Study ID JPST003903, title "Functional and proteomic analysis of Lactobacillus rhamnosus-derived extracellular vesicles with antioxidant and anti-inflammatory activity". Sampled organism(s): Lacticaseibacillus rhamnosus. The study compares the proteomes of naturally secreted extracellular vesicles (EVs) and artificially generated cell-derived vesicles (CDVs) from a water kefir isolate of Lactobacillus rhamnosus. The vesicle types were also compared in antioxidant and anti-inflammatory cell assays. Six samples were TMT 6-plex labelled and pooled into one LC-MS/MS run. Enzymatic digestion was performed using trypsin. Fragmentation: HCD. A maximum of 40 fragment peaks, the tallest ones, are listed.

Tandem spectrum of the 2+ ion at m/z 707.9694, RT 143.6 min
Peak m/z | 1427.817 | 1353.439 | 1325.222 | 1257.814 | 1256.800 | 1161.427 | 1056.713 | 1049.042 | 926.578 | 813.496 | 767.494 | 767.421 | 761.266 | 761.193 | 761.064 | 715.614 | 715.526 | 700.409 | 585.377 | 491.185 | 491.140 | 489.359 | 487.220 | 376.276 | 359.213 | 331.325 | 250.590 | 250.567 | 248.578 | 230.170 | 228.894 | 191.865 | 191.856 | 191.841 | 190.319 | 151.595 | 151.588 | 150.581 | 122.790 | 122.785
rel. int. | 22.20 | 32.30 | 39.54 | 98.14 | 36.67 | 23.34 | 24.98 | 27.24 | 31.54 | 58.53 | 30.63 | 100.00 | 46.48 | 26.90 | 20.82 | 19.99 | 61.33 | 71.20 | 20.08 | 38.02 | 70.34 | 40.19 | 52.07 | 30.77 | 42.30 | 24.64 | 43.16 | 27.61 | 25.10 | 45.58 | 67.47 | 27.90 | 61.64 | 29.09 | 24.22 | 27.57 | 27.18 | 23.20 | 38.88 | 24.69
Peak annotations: y1 at 376.276, y2 at 489.359, y4 at 715.526, y7 at 1056.713, b1 at 359.213, b3 at 585.377, b4 at 700.409, b5 at 813.496, b6 at 926.578, whole tag at 230.170
Sequence: [TMT6plex]-EIIDIIIK[TMT6plex]
Conf.: weak
Runners-up: [TMT6plex]-EIIDLIIK[TMT6plex] [weak]
These differ only by I and L, which have the same mass.
Measured neutral mass: 1413.924 Da